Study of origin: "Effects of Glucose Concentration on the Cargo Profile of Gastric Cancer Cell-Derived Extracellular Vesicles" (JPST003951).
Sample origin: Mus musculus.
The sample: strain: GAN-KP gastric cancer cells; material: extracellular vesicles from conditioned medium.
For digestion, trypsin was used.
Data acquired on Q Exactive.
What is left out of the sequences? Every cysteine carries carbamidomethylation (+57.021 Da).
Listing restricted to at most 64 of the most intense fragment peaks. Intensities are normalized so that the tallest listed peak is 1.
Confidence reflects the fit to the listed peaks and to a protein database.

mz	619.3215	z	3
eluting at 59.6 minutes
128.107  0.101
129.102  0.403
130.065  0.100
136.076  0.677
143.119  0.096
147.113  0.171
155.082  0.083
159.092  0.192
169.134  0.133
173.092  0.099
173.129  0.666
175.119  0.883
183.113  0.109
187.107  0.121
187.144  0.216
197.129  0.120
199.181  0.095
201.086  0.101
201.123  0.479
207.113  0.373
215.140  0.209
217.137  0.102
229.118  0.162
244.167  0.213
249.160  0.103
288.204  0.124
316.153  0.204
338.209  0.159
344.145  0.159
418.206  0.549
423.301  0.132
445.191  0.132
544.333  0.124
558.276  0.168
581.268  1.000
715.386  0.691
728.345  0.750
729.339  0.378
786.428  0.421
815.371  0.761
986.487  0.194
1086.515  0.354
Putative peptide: VTDVELITGLSFYQDR (99%)
Modifications: none | Chemical formula: C83H130N20O28 | Backbone bonds with an ion: 8 of 15 | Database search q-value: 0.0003 | Protein match: Ectonucleotide pyrophosphatase/phosphodiesterase family member 1 (Enpp1, P06802) | Organism: Mus musculus | Precursor neutral mass: 1854.943 Da | Order not shown by the fragments: V1-T2, V4-I7, T8-L10, Q14-D15
Peak labels: 581.268 [y_4] | 175.119 [y_1] | 815.371 [y_6] | 728.345 [y_5] | 136.076 [imm Y] | 173.129 [a_2] | 418.206 [y_3] | 201.123 [b_2] | 1086.515 [y_9] | 187.144 [internal-IT-28] | 215.140 [internal-IT] | 316.153 [b_3] | 229.118 [internal-VE] | 344.145 [internal-DVE] | 445.191 [internal-TDVE] | 197.129 [internal-IT-18] | 183.113 [b_2-18]